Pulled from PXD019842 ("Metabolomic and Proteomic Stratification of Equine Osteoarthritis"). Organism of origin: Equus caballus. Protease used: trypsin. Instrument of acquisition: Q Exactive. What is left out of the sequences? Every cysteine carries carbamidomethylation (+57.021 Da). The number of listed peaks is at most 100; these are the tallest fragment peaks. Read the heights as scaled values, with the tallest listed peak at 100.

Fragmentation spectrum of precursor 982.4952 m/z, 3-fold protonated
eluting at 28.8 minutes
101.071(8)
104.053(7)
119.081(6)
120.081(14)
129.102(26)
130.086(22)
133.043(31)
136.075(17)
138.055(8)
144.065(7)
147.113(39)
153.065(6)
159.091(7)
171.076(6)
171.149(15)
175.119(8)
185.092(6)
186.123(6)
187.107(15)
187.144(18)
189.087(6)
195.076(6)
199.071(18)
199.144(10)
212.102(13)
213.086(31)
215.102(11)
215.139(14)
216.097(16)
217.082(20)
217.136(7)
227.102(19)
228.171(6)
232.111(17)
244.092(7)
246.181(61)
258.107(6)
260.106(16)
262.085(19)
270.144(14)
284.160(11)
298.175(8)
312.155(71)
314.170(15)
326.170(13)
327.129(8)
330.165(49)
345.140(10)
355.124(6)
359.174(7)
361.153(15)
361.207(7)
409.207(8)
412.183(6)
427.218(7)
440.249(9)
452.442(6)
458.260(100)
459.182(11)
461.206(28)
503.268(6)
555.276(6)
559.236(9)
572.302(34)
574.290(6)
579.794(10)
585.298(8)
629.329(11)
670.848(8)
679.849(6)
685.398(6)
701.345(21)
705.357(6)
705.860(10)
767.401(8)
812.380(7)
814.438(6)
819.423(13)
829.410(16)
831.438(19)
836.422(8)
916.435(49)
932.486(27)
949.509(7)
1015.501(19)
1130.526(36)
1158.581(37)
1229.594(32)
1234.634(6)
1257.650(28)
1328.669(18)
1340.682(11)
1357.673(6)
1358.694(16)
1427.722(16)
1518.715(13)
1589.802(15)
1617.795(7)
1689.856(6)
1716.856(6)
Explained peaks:
- 147.113: y1+ +K
- 246.181: y2+ +V
- 361.207: y3+ +D
- 458.260: y4+ +P
- 572.302: y5+ +N
- 701.345: y6+ +E
- 829.410: y7+ +Q
- 916.435: y8+ +S
- 1015.501: y9+ +V
- 1130.526: y10+ +D
- 1229.594: y11+ +V
- 1328.669: y12+ +V
- 217.082: b2+ +DT
- 330.165: b3+ +L
- 461.206: b4+ +M
- 574.290: b5+ +I
- 831.438: b7+ +TR
- 932.486: b8+ +T
- 1158.581: b10+ +PE
- 579.794: b10++
- 1257.650: b11+ +V
- 629.329: b11++
- 1358.694: b12+ +T
- 679.849: b12++
- 1518.715: b13+ +C
- 1617.795: b14+ +V
- 1716.856: b15+ +V
- 129.102: y1-H2O+
- 130.086: y1-NH3+
- 228.171: y2-H2O+
- 440.249: y4-H2O+
- 555.276: y5-NH3+
- 812.380: y7-NH3+
- 705.860: y13-NH3++
- 199.071: b2-H2O+
- 312.155: b3-H2O+
- 1340.682: b12-H2O+
- 670.848: b12-H2O++
- 189.087: a2+
- 1589.802: a14+
- 171.149: internal VV-CO
- 185.092: internal PD-CO
- 187.107: internal VS
- 187.144: internal TL-CO
- 199.144: internal VV
- 212.102: internal NP
- 213.086: internal PD
- 215.102: internal VD
- 215.139: internal TL
- 216.097: internal SQ
- 227.102: internal PE
- 232.111: internal CV-CO
- 244.092: internal EN
- 258.107: internal QE
- 260.106: internal CV
- 262.085: internal TC
- 314.170: internal VVD
- 326.170: internal PEV
- 327.129: internal NPD
- 345.140: internal SQE
- 359.174: internal CVV
- 361.153: internal VTC
- 427.218: internal TPEV
- 459.182: internal SQEN
- 101.071: imm. Q
- 104.053: imm. M
- 133.043: imm. C(cam)
Likeliest peptide: DTLMITRTPEVTCVVVDVSQENPDVK (99%)
Monoisotopic mass: 2944.4522 Da; Precursor mass error: +3.9 ppm; Cleavages seen: 22 of 25; Measured neutral mass: 2944.464 Da